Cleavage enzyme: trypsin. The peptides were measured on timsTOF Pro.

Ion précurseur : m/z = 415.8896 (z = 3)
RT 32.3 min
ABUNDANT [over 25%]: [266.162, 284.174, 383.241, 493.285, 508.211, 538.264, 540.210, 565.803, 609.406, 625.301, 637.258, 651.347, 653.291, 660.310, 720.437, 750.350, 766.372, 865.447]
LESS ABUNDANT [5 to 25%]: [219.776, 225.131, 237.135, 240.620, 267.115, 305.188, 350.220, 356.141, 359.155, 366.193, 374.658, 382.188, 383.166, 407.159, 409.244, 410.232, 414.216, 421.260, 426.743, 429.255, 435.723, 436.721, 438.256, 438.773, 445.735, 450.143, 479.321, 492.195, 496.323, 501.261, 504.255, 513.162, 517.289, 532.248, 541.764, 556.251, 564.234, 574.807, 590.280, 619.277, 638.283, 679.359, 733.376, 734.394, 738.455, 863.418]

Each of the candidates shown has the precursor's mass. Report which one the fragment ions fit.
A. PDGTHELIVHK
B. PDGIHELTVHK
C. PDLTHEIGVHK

Candidate A: PDGTHELIVHK. Match counts for b and y ions: 12 for A, 5 for B and 6 for C.

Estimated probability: 99%
Peak assignments: 266.162 y2-H2O, 284.174 y2, 350.220 IVH internal, 383.241 y3, 429.255 y7-H2O^2+, 438.256 y7^2+, 496.323 y4, 508.211 b5, 517.289 y9^2+, 565.803 y10-H2O^2+, 574.807 y10^2+, 609.406 y5, 637.258 b6, 720.437 y6-H2O, 738.455 y6, 750.350 b7, 863.418 b8